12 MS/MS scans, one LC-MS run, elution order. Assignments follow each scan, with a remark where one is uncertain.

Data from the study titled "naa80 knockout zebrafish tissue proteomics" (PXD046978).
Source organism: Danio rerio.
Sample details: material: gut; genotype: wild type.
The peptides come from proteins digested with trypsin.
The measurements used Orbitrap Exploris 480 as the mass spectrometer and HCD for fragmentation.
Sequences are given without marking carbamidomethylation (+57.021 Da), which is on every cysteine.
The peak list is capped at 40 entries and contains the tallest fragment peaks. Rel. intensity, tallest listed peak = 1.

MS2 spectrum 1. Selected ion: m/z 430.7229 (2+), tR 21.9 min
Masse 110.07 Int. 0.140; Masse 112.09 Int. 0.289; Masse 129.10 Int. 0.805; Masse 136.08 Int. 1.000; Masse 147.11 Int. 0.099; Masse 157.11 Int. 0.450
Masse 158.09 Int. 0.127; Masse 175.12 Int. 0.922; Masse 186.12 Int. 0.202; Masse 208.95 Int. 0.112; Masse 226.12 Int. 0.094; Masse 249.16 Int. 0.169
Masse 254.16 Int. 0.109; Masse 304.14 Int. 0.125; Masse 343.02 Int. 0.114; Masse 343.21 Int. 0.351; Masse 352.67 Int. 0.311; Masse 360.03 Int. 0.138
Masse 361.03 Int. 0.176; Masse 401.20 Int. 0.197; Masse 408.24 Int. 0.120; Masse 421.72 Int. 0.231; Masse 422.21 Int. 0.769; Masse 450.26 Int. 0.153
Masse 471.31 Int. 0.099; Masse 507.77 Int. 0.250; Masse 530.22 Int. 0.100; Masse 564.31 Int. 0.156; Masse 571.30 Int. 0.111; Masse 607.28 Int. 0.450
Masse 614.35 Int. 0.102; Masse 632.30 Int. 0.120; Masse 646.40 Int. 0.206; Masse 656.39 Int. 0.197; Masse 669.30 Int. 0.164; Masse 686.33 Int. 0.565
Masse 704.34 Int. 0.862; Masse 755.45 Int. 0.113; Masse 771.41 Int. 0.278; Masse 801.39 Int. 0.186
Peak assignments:
mz,ion
112.09,imm R-NH3
136.08,imm Y
157.11,y1-H2O
158.09,y1-NH3
175.12,y1
254.16,b2
304.14,y5++
352.67,y6++
408.24,b4
421.72,parent-H2O++
422.21,parent-NH3++
530.22,internal PPGYD
571.30,b5
607.28,y5
669.30,b6-NH3
686.33,b6
704.34,y6
Rank 1: RPPGYDR
ID confidence: high, 98%
Alternatives: none
Molecular formula: C37H57N13O11
Explained intensity: 60%

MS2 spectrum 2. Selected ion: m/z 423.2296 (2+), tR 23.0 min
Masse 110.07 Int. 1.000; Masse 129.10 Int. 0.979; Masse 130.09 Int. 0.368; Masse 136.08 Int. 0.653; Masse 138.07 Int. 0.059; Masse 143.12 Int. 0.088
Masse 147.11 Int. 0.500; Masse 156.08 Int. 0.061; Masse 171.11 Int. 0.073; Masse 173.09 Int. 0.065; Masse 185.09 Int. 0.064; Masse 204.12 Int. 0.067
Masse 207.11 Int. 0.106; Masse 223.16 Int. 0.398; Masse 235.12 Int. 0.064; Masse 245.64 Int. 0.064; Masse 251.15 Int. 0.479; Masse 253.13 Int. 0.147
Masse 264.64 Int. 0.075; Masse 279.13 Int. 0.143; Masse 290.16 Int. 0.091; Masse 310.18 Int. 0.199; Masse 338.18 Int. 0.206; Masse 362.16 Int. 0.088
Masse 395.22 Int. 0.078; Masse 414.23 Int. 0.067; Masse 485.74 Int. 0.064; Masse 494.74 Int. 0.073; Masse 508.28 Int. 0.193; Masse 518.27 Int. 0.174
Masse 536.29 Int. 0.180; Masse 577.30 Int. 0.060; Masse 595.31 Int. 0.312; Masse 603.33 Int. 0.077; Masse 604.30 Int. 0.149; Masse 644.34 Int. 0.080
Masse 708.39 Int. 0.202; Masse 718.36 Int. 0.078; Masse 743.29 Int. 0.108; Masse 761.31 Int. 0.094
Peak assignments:
mz,ion
110.07,imm H
129.10,y1-H2O
130.09,y1-NH3
136.08,imm Y
147.11,y1
185.09,internal SP
223.16,a2
251.15,b2
310.18,y2
338.18,b3
414.23,parent-H2O++
508.28,y4
518.27,b5-H2O
536.29,b5
577.30,y5-H2O
595.31,y5
708.39,y6
Rank 1: HLSPTYK
ID confidence: high, 99%
Alternatives: none
Molecular formula: C39H60N10O11
Explained intensity: 75%

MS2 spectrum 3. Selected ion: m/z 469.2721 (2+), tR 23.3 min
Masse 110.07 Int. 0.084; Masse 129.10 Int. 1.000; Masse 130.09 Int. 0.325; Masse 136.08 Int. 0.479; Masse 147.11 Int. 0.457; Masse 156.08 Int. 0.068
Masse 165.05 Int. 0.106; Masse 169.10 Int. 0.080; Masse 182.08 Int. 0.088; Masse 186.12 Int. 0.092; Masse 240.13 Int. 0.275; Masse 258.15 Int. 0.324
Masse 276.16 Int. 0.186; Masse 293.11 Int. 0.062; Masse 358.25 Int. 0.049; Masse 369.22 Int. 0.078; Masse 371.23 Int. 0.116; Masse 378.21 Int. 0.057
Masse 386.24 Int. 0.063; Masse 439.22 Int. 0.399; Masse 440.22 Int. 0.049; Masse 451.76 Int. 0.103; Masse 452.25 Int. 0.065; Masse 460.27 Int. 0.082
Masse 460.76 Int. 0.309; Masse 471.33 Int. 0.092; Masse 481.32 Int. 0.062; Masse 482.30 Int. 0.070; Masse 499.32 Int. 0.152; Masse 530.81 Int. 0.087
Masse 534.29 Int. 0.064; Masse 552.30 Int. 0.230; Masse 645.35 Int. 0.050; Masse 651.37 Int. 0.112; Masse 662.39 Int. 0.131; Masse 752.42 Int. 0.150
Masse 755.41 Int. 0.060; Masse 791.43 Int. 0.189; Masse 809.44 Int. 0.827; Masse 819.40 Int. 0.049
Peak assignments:
mz,ion
129.10,y1-H2O
130.09,y1-NH3
136.08,imm Y
147.11,y1
169.10,b2-NH3
186.12,b2
258.15,y2-H2O
276.16,y2
293.11,internal YE
358.25,a4
369.22,b4-NH3
371.23,internal GTVI
386.24,b4
439.22,y3
460.27,parent-H2O++
460.76,parent-NH3++
471.33,a5
481.32,b5-H2O
499.32,b5
534.29,y4-H2O
552.30,y4
651.37,y5
662.39,b6
752.42,y6
791.43,b7
809.44,y7
Rank 1: KGTVIYEK
ID confidence: high, 99%
Alternatives: none
Molecular formula: C43H72N10O13
Explained intensity: 83%

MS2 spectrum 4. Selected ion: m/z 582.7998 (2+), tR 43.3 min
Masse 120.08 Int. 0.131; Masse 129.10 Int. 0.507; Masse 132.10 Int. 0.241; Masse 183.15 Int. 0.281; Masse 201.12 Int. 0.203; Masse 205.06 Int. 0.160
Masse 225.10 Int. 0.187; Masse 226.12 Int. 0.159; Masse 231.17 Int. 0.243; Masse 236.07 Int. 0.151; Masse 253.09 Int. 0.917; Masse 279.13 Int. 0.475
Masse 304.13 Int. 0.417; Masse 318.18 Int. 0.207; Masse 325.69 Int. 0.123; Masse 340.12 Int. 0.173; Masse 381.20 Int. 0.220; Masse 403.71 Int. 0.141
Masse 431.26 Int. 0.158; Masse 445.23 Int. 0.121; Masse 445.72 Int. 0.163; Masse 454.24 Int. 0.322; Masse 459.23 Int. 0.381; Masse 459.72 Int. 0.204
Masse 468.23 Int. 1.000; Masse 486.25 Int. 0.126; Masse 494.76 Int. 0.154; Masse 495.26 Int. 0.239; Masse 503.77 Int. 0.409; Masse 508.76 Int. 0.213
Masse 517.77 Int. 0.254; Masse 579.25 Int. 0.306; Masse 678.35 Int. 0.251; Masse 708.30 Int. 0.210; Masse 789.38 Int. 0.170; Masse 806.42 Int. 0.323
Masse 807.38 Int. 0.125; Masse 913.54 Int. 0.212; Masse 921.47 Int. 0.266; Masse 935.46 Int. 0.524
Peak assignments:
mz,ion
120.08,imm F
129.10,y1-H2O
226.12,b2-H2O
318.18,y3
431.26,y4
806.42,y7
921.47,y8
Rank 1: DKDDFIINGK
ID confidence: fairly high, 90%
Alternatives: none
Molecular formula: C51H81N13O18
Explained intensity: 16%

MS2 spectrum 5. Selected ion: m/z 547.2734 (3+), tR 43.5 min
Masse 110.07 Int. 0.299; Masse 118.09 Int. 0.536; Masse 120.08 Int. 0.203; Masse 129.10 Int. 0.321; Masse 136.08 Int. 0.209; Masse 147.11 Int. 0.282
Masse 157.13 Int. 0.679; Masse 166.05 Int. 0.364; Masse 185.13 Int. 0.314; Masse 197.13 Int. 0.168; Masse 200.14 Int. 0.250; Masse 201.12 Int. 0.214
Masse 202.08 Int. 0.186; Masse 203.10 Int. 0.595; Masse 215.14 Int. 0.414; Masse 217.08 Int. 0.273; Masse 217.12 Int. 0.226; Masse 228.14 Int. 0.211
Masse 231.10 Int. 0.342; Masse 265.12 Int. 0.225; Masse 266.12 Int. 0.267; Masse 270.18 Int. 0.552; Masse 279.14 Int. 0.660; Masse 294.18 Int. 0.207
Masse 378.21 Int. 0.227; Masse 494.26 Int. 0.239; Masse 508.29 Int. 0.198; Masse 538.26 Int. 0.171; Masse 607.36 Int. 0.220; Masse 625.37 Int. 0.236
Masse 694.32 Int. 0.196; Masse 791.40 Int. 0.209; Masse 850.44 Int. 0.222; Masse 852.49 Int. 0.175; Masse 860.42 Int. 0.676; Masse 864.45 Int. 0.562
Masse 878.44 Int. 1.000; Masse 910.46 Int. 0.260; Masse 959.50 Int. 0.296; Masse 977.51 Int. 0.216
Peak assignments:
mz,ion
110.07,imm H
129.10,y1-H2O
147.11,y1
202.08,b2
607.36,y5-H2O
625.37,y5
852.49,y8
Rank 1: NSEAQNGSGGILDHIK
ID confidence: fairly high, 90%
Alternatives: none
Molecular formula: C67H110N22O26
Explained intensity: 13%

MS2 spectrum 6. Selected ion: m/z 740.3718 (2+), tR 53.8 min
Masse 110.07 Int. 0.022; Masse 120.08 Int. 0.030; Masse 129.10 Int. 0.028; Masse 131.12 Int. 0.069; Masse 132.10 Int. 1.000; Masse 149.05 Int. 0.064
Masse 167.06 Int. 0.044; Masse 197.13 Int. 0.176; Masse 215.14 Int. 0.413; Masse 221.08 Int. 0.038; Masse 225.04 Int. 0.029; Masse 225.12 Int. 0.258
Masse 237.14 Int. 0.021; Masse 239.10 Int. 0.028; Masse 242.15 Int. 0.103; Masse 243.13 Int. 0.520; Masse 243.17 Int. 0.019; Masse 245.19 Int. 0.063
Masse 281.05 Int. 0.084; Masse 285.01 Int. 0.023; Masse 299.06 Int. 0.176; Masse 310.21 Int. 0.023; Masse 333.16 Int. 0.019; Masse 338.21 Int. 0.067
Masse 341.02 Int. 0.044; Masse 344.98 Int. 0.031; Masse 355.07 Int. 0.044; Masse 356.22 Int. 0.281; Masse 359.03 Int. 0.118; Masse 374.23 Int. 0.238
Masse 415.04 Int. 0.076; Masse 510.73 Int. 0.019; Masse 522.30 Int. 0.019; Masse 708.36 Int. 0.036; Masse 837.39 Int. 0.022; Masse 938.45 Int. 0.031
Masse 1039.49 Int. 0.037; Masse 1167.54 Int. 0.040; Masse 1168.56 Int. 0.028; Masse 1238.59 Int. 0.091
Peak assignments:
mz,ion
120.08,imm F
129.10,y1-H2O
225.12,b2-NH3
242.15,b2
522.30,y4
708.36,y6
837.39,y7
938.45,y8
1039.49,y9
1167.54,y11
1168.56,b12-H2O
1238.59,y12
Rank 1: LQAGATTEGEEVFK
ID confidence: high, 99%
Alternatives: none
Molecular formula: C64H102N16O24
Explained intensity: 16%

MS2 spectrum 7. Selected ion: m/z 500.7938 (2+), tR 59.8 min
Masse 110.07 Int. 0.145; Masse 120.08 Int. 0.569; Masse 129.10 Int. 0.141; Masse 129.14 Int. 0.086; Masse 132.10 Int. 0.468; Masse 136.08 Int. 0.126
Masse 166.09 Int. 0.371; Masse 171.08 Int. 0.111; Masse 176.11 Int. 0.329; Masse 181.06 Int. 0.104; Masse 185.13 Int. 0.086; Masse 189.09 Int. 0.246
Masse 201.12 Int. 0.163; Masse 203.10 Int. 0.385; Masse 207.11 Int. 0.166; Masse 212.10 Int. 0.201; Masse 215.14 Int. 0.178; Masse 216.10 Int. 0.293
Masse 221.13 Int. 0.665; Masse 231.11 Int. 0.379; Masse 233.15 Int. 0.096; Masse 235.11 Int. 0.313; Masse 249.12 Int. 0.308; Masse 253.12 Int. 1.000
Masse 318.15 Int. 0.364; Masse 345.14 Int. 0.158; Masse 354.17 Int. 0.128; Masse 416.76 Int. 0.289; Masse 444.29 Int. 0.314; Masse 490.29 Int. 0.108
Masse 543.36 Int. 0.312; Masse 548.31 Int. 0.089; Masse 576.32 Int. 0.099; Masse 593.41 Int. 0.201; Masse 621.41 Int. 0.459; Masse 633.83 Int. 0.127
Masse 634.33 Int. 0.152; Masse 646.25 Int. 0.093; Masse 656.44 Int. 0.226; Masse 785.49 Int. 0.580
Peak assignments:
mz,ion
216.10,b2
345.14,b3
444.29,y4
543.36,y5
656.44,y6
785.49,y7
Rank 1: SQELVGVLR
ID confidence: high, 98%
Alternatives: none
Molecular formula: C43H77N13O14
Explained intensity: 18%

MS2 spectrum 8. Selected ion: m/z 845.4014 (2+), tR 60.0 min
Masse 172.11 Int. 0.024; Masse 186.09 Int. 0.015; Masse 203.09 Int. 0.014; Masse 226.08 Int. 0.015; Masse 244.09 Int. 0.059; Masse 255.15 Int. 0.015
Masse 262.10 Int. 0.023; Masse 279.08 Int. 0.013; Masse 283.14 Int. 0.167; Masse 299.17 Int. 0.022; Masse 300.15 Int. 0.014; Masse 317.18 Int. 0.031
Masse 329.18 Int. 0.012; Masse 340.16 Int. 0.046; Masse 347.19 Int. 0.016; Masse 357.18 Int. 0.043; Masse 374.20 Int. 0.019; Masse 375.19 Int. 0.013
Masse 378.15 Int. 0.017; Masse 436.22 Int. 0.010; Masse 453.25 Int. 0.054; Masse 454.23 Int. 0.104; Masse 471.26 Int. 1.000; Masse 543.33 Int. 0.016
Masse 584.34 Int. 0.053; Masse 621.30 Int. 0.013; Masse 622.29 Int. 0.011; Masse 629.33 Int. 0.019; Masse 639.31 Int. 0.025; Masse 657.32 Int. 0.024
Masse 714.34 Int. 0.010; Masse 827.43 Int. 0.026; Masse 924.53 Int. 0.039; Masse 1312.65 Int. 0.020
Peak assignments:
mz,ion
279.08,b2
378.15,b3
543.33,y5
924.53,y10
1312.65,y14
Rank 1: M[Oxidation]MVGDTDPAAAAPGTIR
ID confidence: low, 55%
Alternatives: MM[Oxidation]VGDTDPAAAAPGTIR [very low, 30%]
The peaks do not settle the modification site.

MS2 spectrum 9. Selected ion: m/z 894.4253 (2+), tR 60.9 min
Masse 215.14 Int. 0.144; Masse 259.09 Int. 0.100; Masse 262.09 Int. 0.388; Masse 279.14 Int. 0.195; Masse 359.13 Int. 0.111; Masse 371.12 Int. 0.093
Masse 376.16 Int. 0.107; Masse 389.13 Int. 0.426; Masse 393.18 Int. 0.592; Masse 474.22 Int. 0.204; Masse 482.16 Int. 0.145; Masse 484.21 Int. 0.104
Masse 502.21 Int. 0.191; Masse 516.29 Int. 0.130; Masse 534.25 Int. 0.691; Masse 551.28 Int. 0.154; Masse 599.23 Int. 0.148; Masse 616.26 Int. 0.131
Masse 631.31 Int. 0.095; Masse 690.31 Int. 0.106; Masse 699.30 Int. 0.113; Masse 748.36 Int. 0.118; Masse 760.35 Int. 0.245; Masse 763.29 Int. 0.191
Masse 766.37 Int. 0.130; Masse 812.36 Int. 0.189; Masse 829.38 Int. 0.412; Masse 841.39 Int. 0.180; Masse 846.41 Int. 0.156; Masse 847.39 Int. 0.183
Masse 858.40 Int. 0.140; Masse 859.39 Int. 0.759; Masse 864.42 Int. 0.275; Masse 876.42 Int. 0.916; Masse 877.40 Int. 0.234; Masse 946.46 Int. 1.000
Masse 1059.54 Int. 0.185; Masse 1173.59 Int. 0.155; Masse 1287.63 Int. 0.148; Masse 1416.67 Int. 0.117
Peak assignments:
mz,ion
215.14,a2
516.29,y4
631.31,y5
760.35,y6
946.46,y8
1059.54,y9
1173.59,y10
1287.63,y11
1416.67,y12
Rank 1: ELEENNISVEDVQNR
ID confidence: high, 99%
Alternatives: none
Molecular formula: C72H118N22O31
Explained intensity: 22%

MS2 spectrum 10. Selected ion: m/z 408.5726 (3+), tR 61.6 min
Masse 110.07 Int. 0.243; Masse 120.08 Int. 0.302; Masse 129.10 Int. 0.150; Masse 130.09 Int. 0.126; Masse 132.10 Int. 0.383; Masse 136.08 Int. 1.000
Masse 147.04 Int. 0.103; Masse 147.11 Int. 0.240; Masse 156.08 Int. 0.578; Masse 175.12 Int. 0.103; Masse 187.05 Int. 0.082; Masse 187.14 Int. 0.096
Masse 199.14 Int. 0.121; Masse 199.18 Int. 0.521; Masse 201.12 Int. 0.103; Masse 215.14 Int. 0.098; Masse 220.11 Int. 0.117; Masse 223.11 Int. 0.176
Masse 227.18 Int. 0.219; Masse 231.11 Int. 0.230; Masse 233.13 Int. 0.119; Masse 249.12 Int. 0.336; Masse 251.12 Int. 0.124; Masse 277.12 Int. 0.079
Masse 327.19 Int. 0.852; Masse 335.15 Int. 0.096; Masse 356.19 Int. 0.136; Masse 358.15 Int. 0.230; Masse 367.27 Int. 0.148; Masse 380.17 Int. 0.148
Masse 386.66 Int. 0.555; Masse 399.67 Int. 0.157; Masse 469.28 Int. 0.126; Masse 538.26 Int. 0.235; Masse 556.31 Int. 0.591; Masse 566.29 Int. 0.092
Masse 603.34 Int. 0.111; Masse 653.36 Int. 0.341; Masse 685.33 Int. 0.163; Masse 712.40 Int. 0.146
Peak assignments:
mz,ion
110.07,imm H
129.10,y1-H2O
130.09,y1-NH3
147.11,y1
199.18,a2
227.18,b2
712.40,y6
Rank 1: ILGEVSHIIDK
ID confidence: fairly high, 90%
Alternatives: none
Molecular formula: C55H94N14O17
Explained intensity: 17%

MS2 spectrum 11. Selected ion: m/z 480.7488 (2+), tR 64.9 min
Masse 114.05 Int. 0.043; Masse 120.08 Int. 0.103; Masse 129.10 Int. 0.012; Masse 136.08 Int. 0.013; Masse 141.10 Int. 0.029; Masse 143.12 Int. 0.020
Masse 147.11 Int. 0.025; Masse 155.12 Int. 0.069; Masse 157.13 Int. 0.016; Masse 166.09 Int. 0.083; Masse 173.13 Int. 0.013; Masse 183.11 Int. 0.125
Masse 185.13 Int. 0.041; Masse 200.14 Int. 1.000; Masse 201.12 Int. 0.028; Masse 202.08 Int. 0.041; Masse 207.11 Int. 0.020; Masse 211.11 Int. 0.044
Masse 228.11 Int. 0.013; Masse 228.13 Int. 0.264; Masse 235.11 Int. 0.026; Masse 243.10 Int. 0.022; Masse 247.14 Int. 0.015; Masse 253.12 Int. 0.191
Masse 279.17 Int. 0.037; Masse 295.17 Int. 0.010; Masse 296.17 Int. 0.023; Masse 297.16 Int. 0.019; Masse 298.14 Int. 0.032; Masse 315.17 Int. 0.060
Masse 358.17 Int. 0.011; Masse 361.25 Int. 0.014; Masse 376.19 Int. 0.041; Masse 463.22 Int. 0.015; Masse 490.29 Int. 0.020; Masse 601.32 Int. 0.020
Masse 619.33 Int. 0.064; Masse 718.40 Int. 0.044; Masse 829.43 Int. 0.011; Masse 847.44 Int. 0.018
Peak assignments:
mz,ion
114.05,b1
129.10,y1-H2O
147.11,y1
243.10,b2
361.25,y3
490.29,y4
601.32,y5-H2O
619.33,y5
718.40,y6
829.43,y7-H2O
847.44,y7
Rank 1: [Acetyl]-AEVEETIK
ID confidence: fairly high, 90%
Alternatives: none
Molecular formula: C41H69N9O17
Explained intensity: 11%

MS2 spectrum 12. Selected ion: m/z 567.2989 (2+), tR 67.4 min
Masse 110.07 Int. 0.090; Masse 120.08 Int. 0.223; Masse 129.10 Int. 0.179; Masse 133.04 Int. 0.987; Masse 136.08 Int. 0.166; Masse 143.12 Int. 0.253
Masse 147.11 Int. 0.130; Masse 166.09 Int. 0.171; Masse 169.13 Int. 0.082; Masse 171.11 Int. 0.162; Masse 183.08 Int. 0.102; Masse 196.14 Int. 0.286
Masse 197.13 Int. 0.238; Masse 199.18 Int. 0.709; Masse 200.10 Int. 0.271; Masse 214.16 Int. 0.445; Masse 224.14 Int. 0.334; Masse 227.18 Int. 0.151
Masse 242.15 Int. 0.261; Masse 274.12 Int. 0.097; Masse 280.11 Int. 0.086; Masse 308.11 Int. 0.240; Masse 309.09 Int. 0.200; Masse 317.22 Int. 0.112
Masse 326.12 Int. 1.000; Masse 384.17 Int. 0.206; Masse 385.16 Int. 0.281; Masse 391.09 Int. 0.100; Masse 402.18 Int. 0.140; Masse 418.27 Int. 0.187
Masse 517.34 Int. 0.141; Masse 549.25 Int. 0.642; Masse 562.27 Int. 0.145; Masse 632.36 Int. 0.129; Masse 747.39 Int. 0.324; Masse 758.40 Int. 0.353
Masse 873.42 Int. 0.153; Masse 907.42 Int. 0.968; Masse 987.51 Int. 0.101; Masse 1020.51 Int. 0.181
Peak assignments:
mz,ion
129.10,y1-H2O
133.04,imm C(cam)
147.11,y1
199.18,a2
227.18,b2
317.22,y3
391.09,internal CDD
418.27,y4
517.34,y5
632.36,y6
747.39,y7
907.42,y8
1020.51,y9
Rank 1: LLCDDVTGLK
ID confidence: high, 99%
Alternatives: none
Molecular formula: C48H84N12O17S
Explained intensity: 39%